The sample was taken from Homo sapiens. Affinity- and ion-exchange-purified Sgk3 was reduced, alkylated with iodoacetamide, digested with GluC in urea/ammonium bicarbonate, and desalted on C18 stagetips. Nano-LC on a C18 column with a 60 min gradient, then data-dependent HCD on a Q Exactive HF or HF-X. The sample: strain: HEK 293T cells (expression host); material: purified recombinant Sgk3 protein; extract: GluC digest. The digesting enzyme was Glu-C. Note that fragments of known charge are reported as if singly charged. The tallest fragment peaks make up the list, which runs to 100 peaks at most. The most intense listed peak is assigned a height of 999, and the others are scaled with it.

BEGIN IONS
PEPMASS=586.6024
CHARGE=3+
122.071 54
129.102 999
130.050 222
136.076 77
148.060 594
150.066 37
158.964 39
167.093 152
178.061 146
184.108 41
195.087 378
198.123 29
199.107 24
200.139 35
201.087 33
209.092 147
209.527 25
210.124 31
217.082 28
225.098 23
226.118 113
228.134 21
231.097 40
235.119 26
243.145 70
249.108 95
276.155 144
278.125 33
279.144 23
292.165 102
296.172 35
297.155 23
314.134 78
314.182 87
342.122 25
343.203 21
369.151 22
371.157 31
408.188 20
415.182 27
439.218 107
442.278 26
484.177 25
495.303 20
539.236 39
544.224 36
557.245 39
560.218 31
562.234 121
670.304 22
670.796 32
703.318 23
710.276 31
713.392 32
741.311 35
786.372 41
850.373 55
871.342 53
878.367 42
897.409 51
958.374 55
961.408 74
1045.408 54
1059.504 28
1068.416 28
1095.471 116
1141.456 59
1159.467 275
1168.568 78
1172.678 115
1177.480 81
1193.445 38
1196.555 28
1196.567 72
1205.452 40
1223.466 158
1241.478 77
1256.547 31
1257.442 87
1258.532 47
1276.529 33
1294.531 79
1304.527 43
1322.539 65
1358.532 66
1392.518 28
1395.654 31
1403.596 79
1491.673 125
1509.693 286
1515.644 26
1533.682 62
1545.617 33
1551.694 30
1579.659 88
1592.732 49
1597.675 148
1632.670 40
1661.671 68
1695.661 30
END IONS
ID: NKAKAEASSGDHPTDTE
ID confidence: confident
Modified residues: none
Molecular formula: C70H112N22O31
Intensity explained: 31%
Backbone bonds with an ion: 10 of 16
Species: Homo sapiens
Observed mass: 1756.785 Da
Residues the ladder does not order: N1-K2, A5-A7, G10-D11, P13-D15
Fragment annotation: {"148.060": "y1", "1509.693": "b15", "130.050": "y1-H2O", "1491.673": "b15-H2O", "562.234": "y5", "226.118": "b2-NH3", "249.108": "y2", "314.182": "b3", "314.134": "internal PTD", "1168.568": "a12", "1196.567": "b12", "243.145": "b2", "958.374": "y9", "1045.408": "y10", "871.342": "y8", "1592.732": "b16-H2O", "231.097": "y2-H2O", "544.224": "y5-H2O", "296.172": "b3-H2O", "713.392": "b7", "1059.504": "b11", "415.182": "internal PTDT", "442.278": "b4", "1515.644": "y15", "297.155": "b3-NH3", "495.303": "b5-H2O"}